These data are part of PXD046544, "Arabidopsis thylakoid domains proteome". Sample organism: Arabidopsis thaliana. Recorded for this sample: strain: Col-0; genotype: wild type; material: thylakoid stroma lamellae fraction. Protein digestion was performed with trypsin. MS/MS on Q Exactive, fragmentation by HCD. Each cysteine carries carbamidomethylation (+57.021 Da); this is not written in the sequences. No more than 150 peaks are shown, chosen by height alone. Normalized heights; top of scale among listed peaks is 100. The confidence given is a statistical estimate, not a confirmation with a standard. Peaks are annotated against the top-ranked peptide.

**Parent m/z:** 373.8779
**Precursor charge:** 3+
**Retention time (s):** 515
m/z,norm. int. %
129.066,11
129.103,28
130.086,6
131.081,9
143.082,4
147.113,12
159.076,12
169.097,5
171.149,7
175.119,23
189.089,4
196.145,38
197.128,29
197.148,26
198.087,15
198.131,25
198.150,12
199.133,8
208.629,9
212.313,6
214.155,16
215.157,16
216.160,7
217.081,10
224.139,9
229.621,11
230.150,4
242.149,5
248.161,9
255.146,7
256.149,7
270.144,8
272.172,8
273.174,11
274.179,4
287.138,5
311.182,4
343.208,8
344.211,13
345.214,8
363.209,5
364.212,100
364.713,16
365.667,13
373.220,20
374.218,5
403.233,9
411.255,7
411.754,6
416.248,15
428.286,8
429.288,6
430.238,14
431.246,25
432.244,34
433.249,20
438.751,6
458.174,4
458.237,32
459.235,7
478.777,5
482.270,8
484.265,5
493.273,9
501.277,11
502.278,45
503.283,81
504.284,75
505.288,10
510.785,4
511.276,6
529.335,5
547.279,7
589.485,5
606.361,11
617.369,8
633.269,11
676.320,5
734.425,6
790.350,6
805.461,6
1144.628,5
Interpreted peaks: 147.113 y1, 493.273 y4, 606.361 y5, 734.425 y6, 805.461 y7, 403.233 y7 2+, 438.751 y8 2+, 482.270 y9 2+, 510.785 y10 2+, 130.086 y1-NH3, 230.150 y2-CH4SO, 430.238 y8-NH3 2+, 478.777 y10-CH4SO 2+, 129.103 a2
Sequence: VGSAAQIKAM(ox)K
P(correct): 45%
Alternative assignments: VGSAAQLKAM(ox)K - 45%